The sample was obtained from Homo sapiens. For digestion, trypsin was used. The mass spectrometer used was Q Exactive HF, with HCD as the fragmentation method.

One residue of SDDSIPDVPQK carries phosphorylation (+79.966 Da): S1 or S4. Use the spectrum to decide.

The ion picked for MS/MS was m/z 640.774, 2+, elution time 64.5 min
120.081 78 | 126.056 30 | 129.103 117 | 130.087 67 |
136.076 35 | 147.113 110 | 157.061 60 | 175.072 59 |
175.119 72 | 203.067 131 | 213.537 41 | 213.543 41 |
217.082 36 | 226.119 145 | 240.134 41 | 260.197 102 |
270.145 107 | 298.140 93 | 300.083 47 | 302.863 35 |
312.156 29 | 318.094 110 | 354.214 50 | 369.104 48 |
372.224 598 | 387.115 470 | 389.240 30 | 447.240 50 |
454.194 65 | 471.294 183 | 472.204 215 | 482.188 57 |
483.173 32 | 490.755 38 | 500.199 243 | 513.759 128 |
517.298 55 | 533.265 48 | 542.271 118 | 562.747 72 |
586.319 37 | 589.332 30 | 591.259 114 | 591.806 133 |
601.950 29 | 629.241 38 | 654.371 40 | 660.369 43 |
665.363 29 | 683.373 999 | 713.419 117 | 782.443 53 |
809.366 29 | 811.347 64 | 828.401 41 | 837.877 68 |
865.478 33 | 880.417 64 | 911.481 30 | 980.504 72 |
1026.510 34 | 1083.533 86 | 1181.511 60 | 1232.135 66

Assigned site S4: SDDS[Phospho]IPDVPQK. What is seen for b2+ at 203.067 and b3+ at 318.094 fits S4 and does not fit S1.

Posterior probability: 0.99
Assigned peaks: 147.113 y1+, 372.224 y3+, 471.294 y4+, 586.319 y5+, 683.373 y6+, 203.067 b2+, 318.094 b3+, 129.103 y1-H2O+, 130.087 y1-NH3+, 354.214 y3-H2O+, 665.363 y6-H2O+, 865.478 y8-H3PO4+, 980.504 y9-H3PO4+, 490.755 y9-H3PO4++, 300.083 b3-H2O+, 387.115 b4-H3PO4+, 500.199 b5-H3PO4+, 811.347 b8-H3PO4+, 175.072 a2+, 226.119 internal PQ, 312.156 internal PDV